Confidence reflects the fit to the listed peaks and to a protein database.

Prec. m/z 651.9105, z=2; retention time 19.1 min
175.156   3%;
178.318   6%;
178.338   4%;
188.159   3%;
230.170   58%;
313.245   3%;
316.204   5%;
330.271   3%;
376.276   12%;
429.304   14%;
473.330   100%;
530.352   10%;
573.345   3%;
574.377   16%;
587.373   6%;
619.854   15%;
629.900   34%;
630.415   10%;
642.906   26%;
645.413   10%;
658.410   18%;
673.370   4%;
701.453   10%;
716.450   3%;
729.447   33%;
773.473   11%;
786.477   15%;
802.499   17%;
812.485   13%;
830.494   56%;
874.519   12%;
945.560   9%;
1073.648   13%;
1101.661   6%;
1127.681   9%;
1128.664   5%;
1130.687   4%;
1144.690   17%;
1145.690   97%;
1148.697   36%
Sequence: K[TMT6plex]ATGAATPK[TMT6plex] [moderate] or [TMT6plex]-KATGAATPK[TMT6plex] [very low]
Taxon: Homo sapiens
Precursor neutral mass: 1301.806 Da
Fragment matches under the best match: {"376.276": "y1", "473.330": "y2", "574.377": "y3", "645.413": "y4", "716.450": "y5", "773.473": "y6", "874.519": "y7", "945.560": "y8", "429.304": "b2", "530.352": "b3", "587.373": "b4", "658.410": "b5", "729.447": "b6", "830.494": "b7", "812.485": "b7-H2O", "330.271": "a1", "630.415": "a5", "701.453": "a6", "802.499": "a7", "642.906": "precursor-H2O++", "230.170": "intact tag"}

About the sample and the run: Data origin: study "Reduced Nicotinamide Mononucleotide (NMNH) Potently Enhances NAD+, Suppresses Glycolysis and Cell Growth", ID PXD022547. Species: Homo sapiens. Experimental condition: material: cultured cells. Digestion protease: trypsin. For these measurements the instrument was Orbitrap Fusion Lumos and fragmentation was done by HCD.